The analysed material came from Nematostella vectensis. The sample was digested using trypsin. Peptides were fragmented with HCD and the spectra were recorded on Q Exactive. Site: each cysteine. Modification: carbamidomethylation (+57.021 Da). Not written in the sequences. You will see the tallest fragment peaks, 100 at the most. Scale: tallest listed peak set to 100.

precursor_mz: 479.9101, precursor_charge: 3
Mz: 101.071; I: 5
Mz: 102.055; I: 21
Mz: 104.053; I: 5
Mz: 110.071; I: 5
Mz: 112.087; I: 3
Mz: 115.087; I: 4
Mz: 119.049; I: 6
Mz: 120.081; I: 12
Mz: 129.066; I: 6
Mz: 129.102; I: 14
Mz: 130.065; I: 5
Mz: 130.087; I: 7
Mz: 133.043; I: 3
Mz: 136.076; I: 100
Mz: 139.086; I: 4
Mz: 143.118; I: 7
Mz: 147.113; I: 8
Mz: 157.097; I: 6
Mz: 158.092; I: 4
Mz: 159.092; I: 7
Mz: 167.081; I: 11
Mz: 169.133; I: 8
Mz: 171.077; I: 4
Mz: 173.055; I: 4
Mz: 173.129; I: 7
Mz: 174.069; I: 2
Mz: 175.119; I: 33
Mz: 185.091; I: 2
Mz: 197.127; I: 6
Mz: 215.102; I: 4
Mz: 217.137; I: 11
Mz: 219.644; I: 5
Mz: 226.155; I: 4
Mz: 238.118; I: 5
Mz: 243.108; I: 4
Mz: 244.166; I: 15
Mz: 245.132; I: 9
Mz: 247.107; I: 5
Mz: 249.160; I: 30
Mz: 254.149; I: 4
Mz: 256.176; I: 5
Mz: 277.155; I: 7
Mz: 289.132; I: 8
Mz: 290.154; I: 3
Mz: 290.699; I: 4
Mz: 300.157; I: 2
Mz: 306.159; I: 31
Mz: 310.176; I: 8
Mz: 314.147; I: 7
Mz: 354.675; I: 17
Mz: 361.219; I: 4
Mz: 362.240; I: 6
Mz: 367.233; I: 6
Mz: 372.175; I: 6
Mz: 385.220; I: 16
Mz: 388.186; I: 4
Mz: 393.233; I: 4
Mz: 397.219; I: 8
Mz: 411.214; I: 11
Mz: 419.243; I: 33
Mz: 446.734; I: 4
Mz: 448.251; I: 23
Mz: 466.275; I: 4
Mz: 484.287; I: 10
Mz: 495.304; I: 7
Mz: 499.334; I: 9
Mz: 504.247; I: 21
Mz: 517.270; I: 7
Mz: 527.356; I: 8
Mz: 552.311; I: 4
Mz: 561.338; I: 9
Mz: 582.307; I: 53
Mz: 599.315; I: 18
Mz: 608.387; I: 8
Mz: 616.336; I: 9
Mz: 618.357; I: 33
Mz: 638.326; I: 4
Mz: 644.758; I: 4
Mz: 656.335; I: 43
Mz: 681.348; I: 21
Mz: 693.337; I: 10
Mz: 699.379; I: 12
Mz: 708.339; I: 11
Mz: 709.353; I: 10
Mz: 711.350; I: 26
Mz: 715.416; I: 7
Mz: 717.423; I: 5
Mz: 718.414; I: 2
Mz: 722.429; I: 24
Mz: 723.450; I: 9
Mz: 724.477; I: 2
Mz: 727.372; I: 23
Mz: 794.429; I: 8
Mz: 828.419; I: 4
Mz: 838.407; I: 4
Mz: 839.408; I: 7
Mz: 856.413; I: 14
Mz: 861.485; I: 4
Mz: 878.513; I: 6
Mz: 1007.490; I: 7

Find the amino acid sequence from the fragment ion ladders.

The neutral mass is 1436.708 Da for the 3+ precursor at m/z 479.9101.

y series, read from the C-terminus, beginning at water plus a proton (19.018):
y1 175.119: +156.101 = R
y2 306.159: +131.040 = M
y3 419.243: +113.084 = L/I
y4 582.307: +163.064 = Y
y5 711.350: +129.043 = E
y(n) 839.408: +128.058 = a gap, perhaps Q, or A + G
Remainder from the last y ion to MH+: 598.31 = a stretch that the mass alone does not identify

b series (read from the N-terminus; start 1.007, a proton):
b2 256.176: +255.169 = a gap, perhaps R + V
b3 385.220: +129.044 = E
b4 484.287: +99.067 = V
b5 599.315: +115.028 = D
b6 656.335: +57.020 = G
b7 727.372: +71.037 = A
b8 856.413: +129.041 = E

Putting the steps together: [gap 255.169]EVDGAEYLMR. This is not a full sequence. L stands for leucine or isoleucine, which have the same mass.

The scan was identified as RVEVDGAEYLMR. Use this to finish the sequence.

- RV: calculated 255.170, observed 255.169
The whole peptide comes to 1436.708 Da, against 1436.708 measured.

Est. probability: 0.99
Explained peaks: y1 at 175.119 | y2 at 306.159 | y3 at 419.243 | y4 at 582.307 | y5 at 711.350 | y7 at 839.408 | b2 at 256.176 | b3 at 385.220 | b4 at 484.287 | b5 at 599.315 | b5++ at 300.157 | b6 at 656.335 | b7 at 727.372 | b8 at 856.413 | y1-NH3 at 158.092 | y2-NH3 at 289.132 | y5-H2O at 693.337 | b2-NH3++ at 120.081 | b4-H2O at 466.275 | b6-H2O at 638.326 | b7-H2O at 709.353 | b8-H2O at 838.407 | a7 at 699.379 | a8 at 828.419 | internal GA-CO at 101.071 | internal GA at 129.066 | internal DG at 173.055 | internal VD at 215.102 | internal LM-CO at 217.137 | internal LM at 245.132 | internal YL-CO at 249.160 | internal YL at 277.155 | immonium E at 102.055 | immonium M at 104.053 | immonium R-NH3 at 112.087 | immonium Y at 136.076
Likely co-fragmented peptide: RVHGEEIADPSPVGLLPK, charge 4, m/z 479.27; its peaks: y1 at 147.113 | y2 at 244.166 | b3 at 393.233 | y5 at 527.356 | b6 at 708.339 | b9 at 1007.490